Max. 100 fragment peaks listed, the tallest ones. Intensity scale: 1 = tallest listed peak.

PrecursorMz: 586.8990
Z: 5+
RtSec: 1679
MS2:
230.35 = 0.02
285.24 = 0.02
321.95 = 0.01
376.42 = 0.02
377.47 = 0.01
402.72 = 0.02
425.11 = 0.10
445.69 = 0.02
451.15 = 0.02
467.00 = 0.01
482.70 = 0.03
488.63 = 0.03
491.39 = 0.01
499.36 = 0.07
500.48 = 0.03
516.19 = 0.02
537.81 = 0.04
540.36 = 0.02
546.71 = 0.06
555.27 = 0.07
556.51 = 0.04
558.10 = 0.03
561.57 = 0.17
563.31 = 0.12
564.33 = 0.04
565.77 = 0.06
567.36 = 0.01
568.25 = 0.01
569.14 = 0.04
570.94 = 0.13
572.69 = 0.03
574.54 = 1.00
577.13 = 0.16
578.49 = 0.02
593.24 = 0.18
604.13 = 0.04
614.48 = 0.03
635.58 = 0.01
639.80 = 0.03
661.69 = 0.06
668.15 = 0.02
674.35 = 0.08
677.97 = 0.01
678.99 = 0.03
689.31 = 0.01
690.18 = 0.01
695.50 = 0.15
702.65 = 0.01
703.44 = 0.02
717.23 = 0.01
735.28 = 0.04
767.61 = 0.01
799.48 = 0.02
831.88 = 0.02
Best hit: [+229.1629]-M[+15.9949]ADFHK[+229.1629]EEM[+15.9949]DDQDK[+229.1629]DK[+229.1629]
ID confidence: 0.99
Modifications: a TMT 6/10/11-plex tag on the N-terminus, oxidation on M1, a TMT 6/10/11-plex tag on K6, oxidation on M9, a TMT 6/10/11-plex tag on K14 and a TMT 6/10/11-plex tag on K16
Molecular formula: C113[13C]16H204N26[15N]4O42S2
Error: -0.8 ppm
Bonds covered: 3 of 15
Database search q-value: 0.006
Species: Homo sapiens
Observed mass: 2929.459 Da
Interpreted peaks:
y3++	425.11
b3	563.31
b3 13C	564.33
y11+++	695.50

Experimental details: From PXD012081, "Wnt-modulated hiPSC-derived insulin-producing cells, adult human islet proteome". The analysed material came from Homo sapiens. The sample: run type: fraction series; material: hiPSC-derived pancreatic endocrine cells and adult pancreatic islets (mixed in TMT pool); extract: basic pH reversed-phase peptide fraction. Protease used: trypsin. How were the spectra acquired? On Orbitrap Fusion, using CID. Expect fragment mass errors of up to 0.5 m/z.